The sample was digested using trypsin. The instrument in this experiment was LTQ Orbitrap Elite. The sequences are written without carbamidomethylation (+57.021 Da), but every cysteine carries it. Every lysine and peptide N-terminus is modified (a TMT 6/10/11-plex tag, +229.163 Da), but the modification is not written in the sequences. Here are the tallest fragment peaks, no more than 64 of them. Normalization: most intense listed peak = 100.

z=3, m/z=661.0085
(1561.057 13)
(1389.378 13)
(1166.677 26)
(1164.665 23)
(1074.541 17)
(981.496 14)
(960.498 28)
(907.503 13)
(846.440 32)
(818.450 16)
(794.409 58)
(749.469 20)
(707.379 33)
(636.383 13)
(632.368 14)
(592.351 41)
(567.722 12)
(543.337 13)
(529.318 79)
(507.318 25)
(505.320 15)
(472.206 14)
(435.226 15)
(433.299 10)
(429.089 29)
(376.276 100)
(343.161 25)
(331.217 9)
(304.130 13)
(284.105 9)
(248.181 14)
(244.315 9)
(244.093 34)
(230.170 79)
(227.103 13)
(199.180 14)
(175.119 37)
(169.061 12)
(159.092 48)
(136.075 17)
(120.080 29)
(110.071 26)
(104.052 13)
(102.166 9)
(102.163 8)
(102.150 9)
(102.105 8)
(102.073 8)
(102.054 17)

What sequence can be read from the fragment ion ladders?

With m/z 661.0085 and charge 3+, the precursor has a neutral mass of 1980.004 Da.

y series, read from the C-terminus, beginning at water plus a proton (19.018):
y1 376.276: +357.258 = K(+229.16)
y2 505.320: +129.044 = E
y3 592.351: +87.031 = S
y4 707.379: +115.028 = D
y5 794.409: +87.030 = S
y6 907.503: +113.094 = L/I
The whole peptide (MH+) lies 1073.51 above the last y ion, matching a gap that this step does not resolve

Starting from a proton (1.007), the b series reads from the N-terminus:
b? 529.318: +528.311 = a gap that may be L/I + W, after taking off the terminal +229.16 (this step gives no order)
b? 846.440: +317.122 = a gap that may be M + W (this step gives no order)
b? 1074.541: +228.101 = a gap that may be D + L/I, or E + V, or M + P, or N + N (this step gives no order)

What the steps support is [528.311 Da][317.122 Da][228.101 Da]LSDSEK; they leave the rest open. L is written for L/I.

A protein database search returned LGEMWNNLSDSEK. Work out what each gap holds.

528.311 Da is [+229.1629]-LGE, whose residues add up to 528.311.
317.122 Da is MW, whose residues add up to 317.120.
228.101 Da is NN, whose residues add up to 228.086.
The peptide's calculated mass is 1980.003 Da.

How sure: secure, 99%
Fragment annotation:
  102.054 imm(E)
  104.052 imm(M)
  159.092 imm(W)
  230.170 cleaved tag
  376.276 y1
  505.320 y2
  529.318 b3
  592.351 y3
  707.379 y4
  794.409 y5
  818.450 a5
  846.440 b5
  907.503 y6
  1074.541 b7